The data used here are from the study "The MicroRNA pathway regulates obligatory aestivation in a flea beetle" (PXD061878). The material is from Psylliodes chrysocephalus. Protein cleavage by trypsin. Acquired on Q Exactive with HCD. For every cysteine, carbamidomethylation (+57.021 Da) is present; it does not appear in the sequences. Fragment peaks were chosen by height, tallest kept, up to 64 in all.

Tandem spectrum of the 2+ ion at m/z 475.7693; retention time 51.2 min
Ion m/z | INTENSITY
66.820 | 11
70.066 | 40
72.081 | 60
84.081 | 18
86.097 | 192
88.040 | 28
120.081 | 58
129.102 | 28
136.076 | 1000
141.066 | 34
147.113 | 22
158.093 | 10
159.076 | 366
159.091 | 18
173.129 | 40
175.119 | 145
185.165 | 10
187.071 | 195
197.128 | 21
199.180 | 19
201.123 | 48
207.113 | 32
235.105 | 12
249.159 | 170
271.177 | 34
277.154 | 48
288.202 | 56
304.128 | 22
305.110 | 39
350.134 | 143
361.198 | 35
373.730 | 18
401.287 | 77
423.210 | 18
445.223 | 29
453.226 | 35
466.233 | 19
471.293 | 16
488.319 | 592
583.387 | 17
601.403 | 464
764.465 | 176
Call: DAYLSLIR, 99%
Mods: none
Formula: C43H71N11O13
Theoretical neutral mass: 949.5233 Da
Error: +0.8 ppm
Source protein: Annexin (PSYICH_LOCUS1596, A0A9P0CGE6)
Position in protein: 231-238
Observed mass: 949.524 Da
Assignments: immonium L/I (86.097), a1 (88.040), immonium Y (136.076), y1-NH3 (158.093), a2 (159.076), LS-CO internal (173.129), y1 (175.119), b2 (187.071), LS internal (201.123), AY-CO internal (207.113), AY internal (235.105), YL-CO internal (249.159), y2-NH3 (271.177), YL internal (277.154), y2 (288.202), b3 (350.134), y6-H2O(2+) (373.730), y3 (401.287), y4-NH3 (471.293), y4 (488.319), y5-H2O (583.387), y5 (601.403), y6 (764.465)